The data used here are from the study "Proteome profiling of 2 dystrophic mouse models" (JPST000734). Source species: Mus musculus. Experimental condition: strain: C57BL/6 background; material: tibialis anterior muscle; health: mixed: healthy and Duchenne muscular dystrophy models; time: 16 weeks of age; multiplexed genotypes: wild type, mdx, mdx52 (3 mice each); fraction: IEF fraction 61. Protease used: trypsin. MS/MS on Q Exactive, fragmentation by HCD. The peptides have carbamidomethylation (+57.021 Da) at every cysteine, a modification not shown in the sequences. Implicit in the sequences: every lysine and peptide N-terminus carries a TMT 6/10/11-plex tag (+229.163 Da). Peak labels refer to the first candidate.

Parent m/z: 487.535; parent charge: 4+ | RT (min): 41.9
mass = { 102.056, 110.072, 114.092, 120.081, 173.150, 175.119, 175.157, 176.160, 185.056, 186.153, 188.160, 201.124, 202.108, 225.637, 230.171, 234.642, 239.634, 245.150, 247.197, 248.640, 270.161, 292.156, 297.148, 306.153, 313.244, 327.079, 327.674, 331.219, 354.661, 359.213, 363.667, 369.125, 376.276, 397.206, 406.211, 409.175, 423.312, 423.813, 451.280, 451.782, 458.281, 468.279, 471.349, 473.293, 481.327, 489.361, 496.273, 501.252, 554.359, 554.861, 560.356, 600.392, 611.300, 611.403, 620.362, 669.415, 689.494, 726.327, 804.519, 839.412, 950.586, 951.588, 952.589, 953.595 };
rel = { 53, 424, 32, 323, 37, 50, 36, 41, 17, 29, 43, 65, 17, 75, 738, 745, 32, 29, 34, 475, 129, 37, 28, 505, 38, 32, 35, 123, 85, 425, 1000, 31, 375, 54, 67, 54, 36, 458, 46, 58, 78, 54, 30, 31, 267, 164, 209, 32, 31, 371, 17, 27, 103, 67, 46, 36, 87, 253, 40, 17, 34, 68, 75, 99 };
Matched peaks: 376.276 (y_1 +K), 489.361 (y_2 +L), 423.813 (y_3²⁺ +K), 481.327 (y_4²⁺ +D), 554.861 (y_5²⁺ +F), 611.403 (y_6²⁺ +I), 359.213 (b_1 +E), 496.273 (b_2 +H), 248.640 (b_2²⁺), 611.300 (b_3 +D), 306.153 (b_3²⁺), 726.327 (b_4 +D), 363.667 (b_4²⁺), 839.412 (b_5 +I), 471.349 (y_2-H2O), 239.634 (b_2-H2O²⁺), 297.148 (b_3-H2O²⁺), 354.661 (b_4-H2O²⁺), 331.219 (a_1), 468.279 (a_2), 473.293 (internal DK), 620.362 (internal FDK), 102.056 (imm. E), 110.072 (imm. H), 120.081 (imm. F), 230.171 (intact tag)
Top candidate: EHDDIFDKLK (almost certain)
Chemical formula: C80[13C]12H146N17[15N]3O25; Intensity explained: 73%; Bond coverage: 9 of 9; Neutral mass: 1946.111 Da; Stretches of unproven order: none